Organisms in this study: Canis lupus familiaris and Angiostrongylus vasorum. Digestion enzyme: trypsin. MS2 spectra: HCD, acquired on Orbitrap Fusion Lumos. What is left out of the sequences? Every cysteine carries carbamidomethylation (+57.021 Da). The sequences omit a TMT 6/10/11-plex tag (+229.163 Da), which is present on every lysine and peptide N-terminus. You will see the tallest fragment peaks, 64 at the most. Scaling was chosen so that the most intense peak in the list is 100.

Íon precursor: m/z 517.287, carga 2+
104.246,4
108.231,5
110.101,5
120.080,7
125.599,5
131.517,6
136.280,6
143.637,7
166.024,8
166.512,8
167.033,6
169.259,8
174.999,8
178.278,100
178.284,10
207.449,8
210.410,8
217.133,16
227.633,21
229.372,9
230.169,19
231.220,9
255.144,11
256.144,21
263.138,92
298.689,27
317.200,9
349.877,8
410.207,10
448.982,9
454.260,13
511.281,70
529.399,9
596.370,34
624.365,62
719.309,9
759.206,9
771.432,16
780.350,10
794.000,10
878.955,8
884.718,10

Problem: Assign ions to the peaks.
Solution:
- 263.138: y2+
- 511.281: b3+
- 624.365: b4+
- 596.370: a4+
- 230.169: tag ion
- 771.432: b5+
- 454.260: b2+
- 410.207: y3+
- 317.200: b1+
- 120.080: imm F

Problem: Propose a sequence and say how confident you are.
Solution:
- SHGIFPF (0.95)

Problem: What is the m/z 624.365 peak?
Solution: Assignment for m/z 624.365: b4+, i.e. the first 4 residues (SHGI), charge 1+.

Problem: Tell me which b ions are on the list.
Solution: b1, b2, b3, b4 and b5.